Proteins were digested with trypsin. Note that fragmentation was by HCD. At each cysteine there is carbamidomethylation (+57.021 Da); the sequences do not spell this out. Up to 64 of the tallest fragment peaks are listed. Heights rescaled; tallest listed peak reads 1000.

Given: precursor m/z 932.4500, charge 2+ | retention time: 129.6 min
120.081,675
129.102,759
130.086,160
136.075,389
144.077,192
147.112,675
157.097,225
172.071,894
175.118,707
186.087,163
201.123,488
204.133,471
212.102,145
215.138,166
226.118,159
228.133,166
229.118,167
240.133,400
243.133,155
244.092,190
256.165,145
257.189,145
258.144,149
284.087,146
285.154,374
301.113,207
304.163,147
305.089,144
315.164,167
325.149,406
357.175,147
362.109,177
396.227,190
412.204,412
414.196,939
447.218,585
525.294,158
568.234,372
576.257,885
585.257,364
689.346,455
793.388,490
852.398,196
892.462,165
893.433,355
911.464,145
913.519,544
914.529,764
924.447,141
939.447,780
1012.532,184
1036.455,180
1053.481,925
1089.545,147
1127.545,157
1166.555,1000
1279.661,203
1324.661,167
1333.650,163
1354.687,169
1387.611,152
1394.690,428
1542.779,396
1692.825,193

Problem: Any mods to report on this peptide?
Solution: Yes, this peptide has carbamylation on the N-terminus.

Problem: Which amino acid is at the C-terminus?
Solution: It is lysine (K).

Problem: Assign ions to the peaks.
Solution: 147.112 y1 +K, 204.133 y2 +G, 447.218 y4 +NE, 576.257 y5 +E, 689.346 y6 +I, 852.398 y7 +Y, 939.447 y8 +S, 1053.481 y9 +N, 1166.555 y10 +L, 1279.661 y11 +L, 1394.690 y12 +D, 1692.825 y15 +LGQ, 172.071 b1 +[+43.0058]-Q, 285.154 b2 +L, 585.257 b5 +GQD, 129.102 y1-H2O, 130.086 y1-NH3, 315.164 y3-H2O, 1036.455 y9-NH3, 325.149 b3-NH3, 568.234 b5-NH3, 144.077 a1, 186.087 internal GQ, 201.123 internal DL-CO, 215.138 internal IE-CO, 228.133 internal LN, 229.118 internal DL, 243.133 internal IE, 244.092 internal QD, 301.113 internal GQD, 357.175 internal QDL, 414.196 internal LGQD, 136.075 imm Y

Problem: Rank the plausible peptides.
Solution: [+43.0058]-QLGQDLLNSYIENEGK
P(correct): 99%
Could also be: none

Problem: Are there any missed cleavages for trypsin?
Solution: Count: 0.